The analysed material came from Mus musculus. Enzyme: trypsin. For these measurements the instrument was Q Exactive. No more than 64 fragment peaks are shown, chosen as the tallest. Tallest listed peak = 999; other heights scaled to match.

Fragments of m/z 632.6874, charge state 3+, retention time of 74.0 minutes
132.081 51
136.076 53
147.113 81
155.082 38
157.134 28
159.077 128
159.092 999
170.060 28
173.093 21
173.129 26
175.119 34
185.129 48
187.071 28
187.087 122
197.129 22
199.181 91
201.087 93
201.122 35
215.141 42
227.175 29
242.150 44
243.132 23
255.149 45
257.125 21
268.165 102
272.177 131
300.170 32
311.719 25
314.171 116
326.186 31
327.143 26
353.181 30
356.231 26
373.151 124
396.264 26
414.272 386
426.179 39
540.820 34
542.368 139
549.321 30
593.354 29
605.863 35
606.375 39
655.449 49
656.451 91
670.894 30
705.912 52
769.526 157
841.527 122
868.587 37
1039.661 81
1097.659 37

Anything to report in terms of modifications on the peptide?
The answer is no.

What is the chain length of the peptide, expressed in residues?
Its length is 16 residues.

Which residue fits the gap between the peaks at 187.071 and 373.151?
The gap is 186.080, which matches tryptophan (W), residue mass 186.079.

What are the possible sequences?
  DAWLAELQQWLKPGLK (0.99)

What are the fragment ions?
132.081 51 unknown
136.076 53 unknown
147.113 81 y1
155.082 38 PG internal
157.134 28 LA-CO internal
159.077 128 a2
159.092 999 W immonium
170.060 28 unknown
173.093 21 AE-CO internal
173.129 26 unknown
175.119 34 unknown
185.129 48 LA internal
187.071 28 b2
187.087 122 unknown
197.129 22 unknown
199.181 91 unknown
201.087 93 AE internal
201.122 35 unknown
215.141 42 EL-CO internal
227.175 29 unknown
242.150 44 LQ internal
243.132 23 EL internal
255.149 45 unknown
257.125 21 QQ internal
268.165 102 PGL internal
272.177 131 WL-CO internal
300.170 32 WL internal
311.719 25 unknown
314.171 116 LAE internal
326.186 31 unknown
327.143 26 unknown
353.181 30 unknown
356.231 26 unknown
373.151 124 b3
396.264 26 y4-H2O
414.272 386 y4
426.179 39 unknown
540.820 34 y9-NH3 2+
542.368 139 y5
549.321 30 y9 2+
593.354 29 unknown
605.863 35 y10 2+
606.375 39 unknown
655.449 49 y6
656.451 91 unknown
670.894 30 unknown
705.912 52 y12 2+
769.526 157 unknown
841.527 122 y7
868.587 37 unknown
1039.661 81 unknown
1097.659 37 y9

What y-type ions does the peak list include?
y1, y4, y5, y6, y7, y9, y10 and y12.

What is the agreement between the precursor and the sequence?
Since the calculated m/z is 632.6841, the error works out to +5.2 ppm.

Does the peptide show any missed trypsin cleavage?
No site was missed.

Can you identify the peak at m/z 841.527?
m/z 841.527 is identified as y7, representing the last 7 residues (WLKPGLK), charge 1+.